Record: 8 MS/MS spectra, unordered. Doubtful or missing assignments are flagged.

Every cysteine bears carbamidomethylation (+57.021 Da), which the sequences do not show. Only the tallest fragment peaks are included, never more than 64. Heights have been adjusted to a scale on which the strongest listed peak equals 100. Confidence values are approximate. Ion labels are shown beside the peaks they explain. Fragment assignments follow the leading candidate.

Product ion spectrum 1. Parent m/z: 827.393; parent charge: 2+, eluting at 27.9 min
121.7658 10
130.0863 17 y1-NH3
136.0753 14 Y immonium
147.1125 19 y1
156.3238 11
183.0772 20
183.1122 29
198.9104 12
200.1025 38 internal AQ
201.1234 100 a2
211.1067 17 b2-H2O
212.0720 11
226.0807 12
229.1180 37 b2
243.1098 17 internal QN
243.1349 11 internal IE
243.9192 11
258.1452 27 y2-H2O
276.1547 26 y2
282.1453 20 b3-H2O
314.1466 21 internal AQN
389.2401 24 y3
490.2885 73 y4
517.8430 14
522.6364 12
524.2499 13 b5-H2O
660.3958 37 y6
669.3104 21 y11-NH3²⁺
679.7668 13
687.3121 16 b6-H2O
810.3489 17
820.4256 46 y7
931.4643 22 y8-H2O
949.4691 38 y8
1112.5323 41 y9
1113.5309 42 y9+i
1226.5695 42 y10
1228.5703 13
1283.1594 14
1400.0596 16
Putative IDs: {"EVAQNYECGITIEK": "99%"}

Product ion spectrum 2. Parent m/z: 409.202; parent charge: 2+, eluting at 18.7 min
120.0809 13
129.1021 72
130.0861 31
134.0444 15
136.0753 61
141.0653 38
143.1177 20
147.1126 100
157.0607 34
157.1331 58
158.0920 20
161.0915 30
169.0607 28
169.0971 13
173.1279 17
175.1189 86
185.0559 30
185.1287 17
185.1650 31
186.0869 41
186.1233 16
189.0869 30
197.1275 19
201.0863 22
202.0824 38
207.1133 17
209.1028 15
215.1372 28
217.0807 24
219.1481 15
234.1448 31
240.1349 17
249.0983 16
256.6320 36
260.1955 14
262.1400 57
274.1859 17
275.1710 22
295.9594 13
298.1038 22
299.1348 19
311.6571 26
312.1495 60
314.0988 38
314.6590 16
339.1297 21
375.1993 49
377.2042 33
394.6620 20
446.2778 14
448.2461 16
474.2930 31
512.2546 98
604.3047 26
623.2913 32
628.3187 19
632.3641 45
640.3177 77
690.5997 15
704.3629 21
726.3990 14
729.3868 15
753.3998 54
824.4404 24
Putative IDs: unknown

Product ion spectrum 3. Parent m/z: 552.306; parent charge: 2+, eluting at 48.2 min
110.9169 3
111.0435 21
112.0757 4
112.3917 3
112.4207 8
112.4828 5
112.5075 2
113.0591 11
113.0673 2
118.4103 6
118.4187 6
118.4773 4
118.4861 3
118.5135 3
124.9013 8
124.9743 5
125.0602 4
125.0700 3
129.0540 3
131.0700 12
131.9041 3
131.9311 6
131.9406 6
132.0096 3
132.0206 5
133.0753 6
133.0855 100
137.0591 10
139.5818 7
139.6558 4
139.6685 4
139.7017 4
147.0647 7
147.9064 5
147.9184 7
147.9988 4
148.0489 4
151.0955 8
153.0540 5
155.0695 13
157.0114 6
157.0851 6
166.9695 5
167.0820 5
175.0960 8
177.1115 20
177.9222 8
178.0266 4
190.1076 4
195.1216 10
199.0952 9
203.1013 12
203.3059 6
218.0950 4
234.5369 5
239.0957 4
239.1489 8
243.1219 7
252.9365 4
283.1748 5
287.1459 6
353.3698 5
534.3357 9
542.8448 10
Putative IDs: unknown

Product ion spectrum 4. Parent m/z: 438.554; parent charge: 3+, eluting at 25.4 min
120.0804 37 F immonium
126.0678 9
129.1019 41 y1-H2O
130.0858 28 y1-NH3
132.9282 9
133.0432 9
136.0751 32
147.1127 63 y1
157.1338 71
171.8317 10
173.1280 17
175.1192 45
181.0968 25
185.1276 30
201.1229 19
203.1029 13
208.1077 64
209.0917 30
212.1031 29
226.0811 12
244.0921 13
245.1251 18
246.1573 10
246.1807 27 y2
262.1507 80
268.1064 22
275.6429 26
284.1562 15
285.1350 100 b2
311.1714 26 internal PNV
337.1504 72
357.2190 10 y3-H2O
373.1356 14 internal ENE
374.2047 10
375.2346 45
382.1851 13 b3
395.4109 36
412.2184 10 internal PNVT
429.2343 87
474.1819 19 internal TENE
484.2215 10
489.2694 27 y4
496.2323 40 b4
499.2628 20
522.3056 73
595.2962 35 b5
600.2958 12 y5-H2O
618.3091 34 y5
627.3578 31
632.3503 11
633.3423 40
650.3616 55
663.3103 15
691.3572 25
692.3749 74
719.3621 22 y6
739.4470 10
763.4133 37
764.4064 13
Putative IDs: {"FHPNVTENEVK": "99%"}

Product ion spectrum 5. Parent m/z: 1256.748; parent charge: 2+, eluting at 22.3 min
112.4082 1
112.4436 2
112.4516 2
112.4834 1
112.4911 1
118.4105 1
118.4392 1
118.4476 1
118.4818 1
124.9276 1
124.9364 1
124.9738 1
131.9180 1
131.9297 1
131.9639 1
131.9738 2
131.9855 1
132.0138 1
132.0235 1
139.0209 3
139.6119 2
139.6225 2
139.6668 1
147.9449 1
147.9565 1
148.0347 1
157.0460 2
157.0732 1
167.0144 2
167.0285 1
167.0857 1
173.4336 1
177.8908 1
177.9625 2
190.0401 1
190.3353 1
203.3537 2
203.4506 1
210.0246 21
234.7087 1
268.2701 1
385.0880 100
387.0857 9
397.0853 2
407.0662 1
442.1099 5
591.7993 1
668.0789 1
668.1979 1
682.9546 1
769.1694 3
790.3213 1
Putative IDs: no reliable match

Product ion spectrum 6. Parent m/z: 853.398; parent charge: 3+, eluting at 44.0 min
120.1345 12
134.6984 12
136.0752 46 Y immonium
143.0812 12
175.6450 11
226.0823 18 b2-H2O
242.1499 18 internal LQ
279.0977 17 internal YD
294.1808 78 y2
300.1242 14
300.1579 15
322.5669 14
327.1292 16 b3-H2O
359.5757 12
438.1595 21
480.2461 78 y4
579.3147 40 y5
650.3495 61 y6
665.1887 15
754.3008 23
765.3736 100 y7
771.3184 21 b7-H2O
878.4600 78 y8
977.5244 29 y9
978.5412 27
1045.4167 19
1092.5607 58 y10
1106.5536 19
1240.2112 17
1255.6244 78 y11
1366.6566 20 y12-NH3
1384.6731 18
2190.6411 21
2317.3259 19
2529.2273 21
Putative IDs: {"ENTEESVEGSLQYDVLDAVGEFK": "90%"}

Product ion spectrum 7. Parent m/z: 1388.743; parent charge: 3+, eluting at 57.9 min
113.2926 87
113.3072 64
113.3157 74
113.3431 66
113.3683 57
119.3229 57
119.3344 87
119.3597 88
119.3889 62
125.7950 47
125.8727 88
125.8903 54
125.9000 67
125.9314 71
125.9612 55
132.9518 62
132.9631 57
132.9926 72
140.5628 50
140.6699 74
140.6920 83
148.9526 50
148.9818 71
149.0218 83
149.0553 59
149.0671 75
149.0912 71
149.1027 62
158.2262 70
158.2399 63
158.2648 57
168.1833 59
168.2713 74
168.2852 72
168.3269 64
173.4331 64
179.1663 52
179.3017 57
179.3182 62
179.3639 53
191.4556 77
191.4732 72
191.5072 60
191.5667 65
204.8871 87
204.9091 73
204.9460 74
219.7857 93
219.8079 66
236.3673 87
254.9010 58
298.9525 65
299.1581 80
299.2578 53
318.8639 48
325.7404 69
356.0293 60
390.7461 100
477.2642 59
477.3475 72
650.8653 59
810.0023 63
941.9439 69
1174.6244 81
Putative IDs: no reliable match

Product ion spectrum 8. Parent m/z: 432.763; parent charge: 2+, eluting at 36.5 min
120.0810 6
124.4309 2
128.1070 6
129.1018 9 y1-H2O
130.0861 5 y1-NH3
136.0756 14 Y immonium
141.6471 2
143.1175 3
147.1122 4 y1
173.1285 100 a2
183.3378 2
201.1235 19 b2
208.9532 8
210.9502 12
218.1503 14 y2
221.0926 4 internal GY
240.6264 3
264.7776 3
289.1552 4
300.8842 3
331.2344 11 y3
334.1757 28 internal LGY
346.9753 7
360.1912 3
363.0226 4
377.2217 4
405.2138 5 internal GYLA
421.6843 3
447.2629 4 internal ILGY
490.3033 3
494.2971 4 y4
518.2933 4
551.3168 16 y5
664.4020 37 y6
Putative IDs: {"SILGYLAK": "95%"}

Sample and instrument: Proteins were subjected to digestion with trypsin. Peptides were fragmented with HCD and the spectra were recorded on Q Exactive HF.